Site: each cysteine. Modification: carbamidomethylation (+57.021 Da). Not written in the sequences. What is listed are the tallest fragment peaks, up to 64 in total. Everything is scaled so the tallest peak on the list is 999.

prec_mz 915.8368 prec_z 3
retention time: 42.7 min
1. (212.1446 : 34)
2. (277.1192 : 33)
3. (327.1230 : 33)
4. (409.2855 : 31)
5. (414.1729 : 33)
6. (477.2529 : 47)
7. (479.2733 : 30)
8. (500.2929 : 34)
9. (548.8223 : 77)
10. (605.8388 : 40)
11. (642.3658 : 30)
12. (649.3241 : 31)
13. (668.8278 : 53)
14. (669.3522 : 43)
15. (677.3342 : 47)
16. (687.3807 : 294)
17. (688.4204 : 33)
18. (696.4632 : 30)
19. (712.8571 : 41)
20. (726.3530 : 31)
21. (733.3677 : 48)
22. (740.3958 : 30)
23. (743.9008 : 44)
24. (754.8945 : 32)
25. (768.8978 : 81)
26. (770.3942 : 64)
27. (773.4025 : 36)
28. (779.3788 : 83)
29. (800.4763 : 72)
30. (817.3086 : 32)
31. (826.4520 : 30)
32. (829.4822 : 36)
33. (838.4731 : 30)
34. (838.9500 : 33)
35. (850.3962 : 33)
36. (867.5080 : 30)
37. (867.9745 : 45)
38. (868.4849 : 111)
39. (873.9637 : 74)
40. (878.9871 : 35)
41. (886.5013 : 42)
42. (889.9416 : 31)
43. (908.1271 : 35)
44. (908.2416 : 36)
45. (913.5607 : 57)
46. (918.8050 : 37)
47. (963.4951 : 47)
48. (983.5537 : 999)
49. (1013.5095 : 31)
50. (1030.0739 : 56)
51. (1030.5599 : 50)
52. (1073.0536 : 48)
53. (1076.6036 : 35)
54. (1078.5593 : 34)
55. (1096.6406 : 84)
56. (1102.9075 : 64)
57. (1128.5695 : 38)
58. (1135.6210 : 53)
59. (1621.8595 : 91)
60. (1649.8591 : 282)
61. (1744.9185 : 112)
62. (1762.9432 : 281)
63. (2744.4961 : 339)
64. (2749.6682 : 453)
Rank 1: YGKQPIPNDPGNALALLPGSNLSLAPK
Conf.: 90%
Monoisotopic mass: 2744.4861 Da
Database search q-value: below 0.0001
Species: Caulobacter vibrioides
Assigned peaks: 829.4822 is y8, 886.5013 is y9, 983.5537 is y10, 1096.6406 is y11, 548.8223 is y11 2+, 1030.0739 is y21 2+, 477.2529 is b4, 687.3807 is b6, 1013.5095 is b9, 733.3677 is b14 2+, 768.8978 is b15 2+, 1649.8591 is b16, 1762.9432 is b17, 868.4849 is y9-H2O, 688.4204 is y14-H2O 2+, 1744.9185 is b17-H2O

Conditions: Taxon: Caulobacter vibrioides NA1000. The sample: strain: NA1000; material: whole cells. The proteins had been digested by trypsin. Instrument used: timsTOF Pro.